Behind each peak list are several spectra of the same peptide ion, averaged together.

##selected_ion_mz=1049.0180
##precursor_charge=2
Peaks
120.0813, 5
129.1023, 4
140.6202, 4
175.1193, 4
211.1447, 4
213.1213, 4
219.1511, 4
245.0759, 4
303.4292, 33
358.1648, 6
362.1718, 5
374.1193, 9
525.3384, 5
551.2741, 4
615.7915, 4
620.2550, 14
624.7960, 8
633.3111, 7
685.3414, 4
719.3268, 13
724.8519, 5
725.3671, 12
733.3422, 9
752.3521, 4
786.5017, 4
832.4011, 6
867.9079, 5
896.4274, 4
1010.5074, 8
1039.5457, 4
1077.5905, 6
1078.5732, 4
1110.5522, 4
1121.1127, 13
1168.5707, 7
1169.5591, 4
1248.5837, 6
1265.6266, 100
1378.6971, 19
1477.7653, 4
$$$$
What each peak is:
m/z 175.1193: y1 +R
m/z 725.3671: y6
m/z 1010.5074: y9 +GLD
m/z 1168.5707: y11 +GT
m/z 1265.6266: y12 +P
m/z 633.3111: y12++
m/z 1378.6971: y13 +L
m/z 1477.7653: y14 +V
m/z 362.1718: b3 +FVD
m/z 620.2550: b5 +EE
m/z 719.3268: b6 +V
m/z 832.4011: b7 +L
m/z 1248.5837: y12-NH3
m/z 624.7960: y12-NH3++
m/z 219.1511: a2
m/z 211.1447: internal-LP
m/z 245.0759: internal-DE
m/z 358.1648: internal-EEV
m/z 374.1193: internal-DEE
m/z 120.0813: imm(F)
m/z 1169.5591: y11 13C
Peptide candidates:
1) FVDEEVLPGTGLDAAAFW[+3.9949]R - 90%
Modified residues: oxidation to kynurenine on W18 | Theoretical neutral mass: 2096.0215 Da | Explained intensity: 67% | Bonds covered: 8 of 18 | Species: Escherichia coli | Order taken from the database: F1-D3, G9-T10, G11-D13, A14-W18

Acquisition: Species of origin: Escherichia coli. These are HCD spectra.